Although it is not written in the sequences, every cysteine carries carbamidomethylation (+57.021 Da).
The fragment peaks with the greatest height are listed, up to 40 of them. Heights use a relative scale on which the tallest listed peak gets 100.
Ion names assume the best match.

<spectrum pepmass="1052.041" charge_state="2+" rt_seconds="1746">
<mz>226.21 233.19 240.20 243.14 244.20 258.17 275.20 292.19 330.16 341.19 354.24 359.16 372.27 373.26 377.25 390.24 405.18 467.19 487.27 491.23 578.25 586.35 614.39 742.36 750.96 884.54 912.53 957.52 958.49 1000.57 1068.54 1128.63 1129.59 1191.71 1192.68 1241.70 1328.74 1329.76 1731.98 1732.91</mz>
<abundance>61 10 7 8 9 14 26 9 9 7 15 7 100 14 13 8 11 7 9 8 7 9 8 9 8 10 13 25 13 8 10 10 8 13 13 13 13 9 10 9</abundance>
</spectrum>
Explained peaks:
240.20 → b3-H2O
258.17 → b3
275.20 → y2
354.24 → y3-H2O
372.27 → y3
373.26 → y3 isotope
377.25 → a4
405.18 → b4
487.27 → y4
586.35 → y5
884.54 → a8
912.53 → b8
957.52 → y8-H2O
958.49 → y8-H2O isotope
1128.63 → b10
1129.59 → b10 isotope
1191.71 → y10
1241.70 → b11
1328.74 → y11
1329.76 → y11 isotope
1731.98 → b15
1732.91 → b15 isotope
Best match: LGSFLEQHSELFEVDPKK, probability 0.99
Mods: none; Elemental formula: C96H147N23O30; Intensity explained: 64%; Bond coverage: 10 of 17; Organism: Chlamydomonas reinhardtii; Order not shown by the fragments: L1-S3, L5-Q7, S9-E10, F12-E13

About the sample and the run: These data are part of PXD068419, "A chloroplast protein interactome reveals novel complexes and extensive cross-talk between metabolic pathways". This one is from Chlamydomonas reinhardtii. Experimental condition: material: cells; genotype: expressing Venus-3xFLAG-tagged chloroplast protein; treatment: anti-FLAG affinity purification; medium: TP medium, air bubbling, 150 umol photons m-2 s-1 light; extract: FLAG pull-down eluate, in-gel tryptic digest. Digested with trypsin. Acquisition was done on Orbitrap Fusion Lumos. Expect fragment mass errors of up to 0.5 m/z.